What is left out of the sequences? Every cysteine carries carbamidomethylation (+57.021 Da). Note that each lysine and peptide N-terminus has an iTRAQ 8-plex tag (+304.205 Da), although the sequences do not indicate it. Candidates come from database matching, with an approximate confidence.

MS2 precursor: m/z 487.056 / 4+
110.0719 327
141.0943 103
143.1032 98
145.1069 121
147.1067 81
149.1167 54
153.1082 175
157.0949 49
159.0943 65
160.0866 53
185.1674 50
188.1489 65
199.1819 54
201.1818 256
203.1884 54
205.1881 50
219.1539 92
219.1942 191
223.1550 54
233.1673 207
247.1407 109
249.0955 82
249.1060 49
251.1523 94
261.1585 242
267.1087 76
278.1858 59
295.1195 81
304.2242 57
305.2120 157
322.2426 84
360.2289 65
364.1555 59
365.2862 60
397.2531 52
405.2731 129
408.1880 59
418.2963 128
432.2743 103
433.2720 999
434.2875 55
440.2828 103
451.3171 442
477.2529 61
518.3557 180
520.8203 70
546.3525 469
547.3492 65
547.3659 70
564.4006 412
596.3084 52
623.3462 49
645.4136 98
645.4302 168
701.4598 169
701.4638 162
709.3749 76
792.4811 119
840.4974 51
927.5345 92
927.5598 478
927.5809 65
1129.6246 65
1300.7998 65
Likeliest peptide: QLVFLLPEHLK, 99%
Calculated mass: 1944.2022 Da
Share of listed intensity explained: 56%
Bonds covered: 9 of 10
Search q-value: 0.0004
Species: Mus musculus
Measured neutral mass: 1944.195 Da
Peak identities: immonium H (110.0719), internal EH-H2O (249.0955), internal FL (261.1585), internal EH (267.1087), whole tag (305.2120), internal LVF (360.2289), a1 (405.2731), b1 (433.2720), y1-NH3 (434.2875), y1 (451.3171), a2 (518.3557), y6++ (520.8203), b2 (546.3525), y2-NH3 (547.3659), y2 (564.4006), b3 (645.4302), y3 (701.4598), b4 (792.4811), y5 (927.5598), y8 (1300.7998)

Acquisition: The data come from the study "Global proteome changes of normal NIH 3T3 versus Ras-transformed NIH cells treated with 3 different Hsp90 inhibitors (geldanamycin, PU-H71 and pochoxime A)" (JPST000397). Taxon: Mus musculus. Conditions of this sample: material: cultured fibroblast cells; time: 24 h treatment; medium: DMEM with 10% fetal bovine serum; mixed in run: normal NIH-3T3 and Ras-transformed NIH-3T3 cells treated with vehicle (DMSO), geldanamycin, PU-H71 or pochoxime A. Digestion enzyme: trypsin. Spectra were acquired on TripleTOF 5600.